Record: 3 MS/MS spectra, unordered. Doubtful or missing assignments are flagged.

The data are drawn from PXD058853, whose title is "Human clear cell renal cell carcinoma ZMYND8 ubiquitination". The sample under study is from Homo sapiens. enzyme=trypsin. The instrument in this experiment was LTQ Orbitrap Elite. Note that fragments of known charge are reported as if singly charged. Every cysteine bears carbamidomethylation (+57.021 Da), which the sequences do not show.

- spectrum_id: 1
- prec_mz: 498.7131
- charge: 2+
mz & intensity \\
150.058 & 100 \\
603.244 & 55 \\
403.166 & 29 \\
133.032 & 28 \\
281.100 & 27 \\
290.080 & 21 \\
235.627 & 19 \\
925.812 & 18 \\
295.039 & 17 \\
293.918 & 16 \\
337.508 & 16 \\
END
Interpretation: AECEILMM
Probability: 85%
Alternative assignments: nothing close
Peak identities: {"y1": 150.058, "y2": 281.100, "b5": 603.244, "int. EC": 290.080, "int. CEI": 403.166}

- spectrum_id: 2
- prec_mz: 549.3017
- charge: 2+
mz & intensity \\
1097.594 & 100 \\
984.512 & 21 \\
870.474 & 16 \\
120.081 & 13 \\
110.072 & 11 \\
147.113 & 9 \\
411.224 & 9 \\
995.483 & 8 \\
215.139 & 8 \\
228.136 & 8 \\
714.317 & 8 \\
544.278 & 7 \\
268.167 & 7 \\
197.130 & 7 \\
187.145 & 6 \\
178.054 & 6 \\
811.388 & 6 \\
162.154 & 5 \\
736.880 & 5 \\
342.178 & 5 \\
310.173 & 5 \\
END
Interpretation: LNNLVLFDK, carrying a sodium ion in place of a proton (+21.982 Da) at an undetermined site
Probability: 90%
Alternative assignments: nothing close
Peak identities: {"y1": 147.113, "y4": 544.278, "y7": 870.474, "y8": 984.512, "b2": 228.136, "b3": 342.178, "prec": 1097.594, "F immonium": 120.081}

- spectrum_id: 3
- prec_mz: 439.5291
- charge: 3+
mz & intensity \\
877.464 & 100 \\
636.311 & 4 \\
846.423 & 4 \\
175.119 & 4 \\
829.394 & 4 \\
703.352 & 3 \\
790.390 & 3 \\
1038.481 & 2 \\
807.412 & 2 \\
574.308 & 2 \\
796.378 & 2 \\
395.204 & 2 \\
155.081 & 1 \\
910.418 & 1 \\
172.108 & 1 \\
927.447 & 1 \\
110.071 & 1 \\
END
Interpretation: RMEELHNQEM
Probability: 80%
Alternative assignments: nothing close
Peak identities: {"b6": 796.378, "b7": 910.418, "b8": 1038.481, "H immonium": 110.071}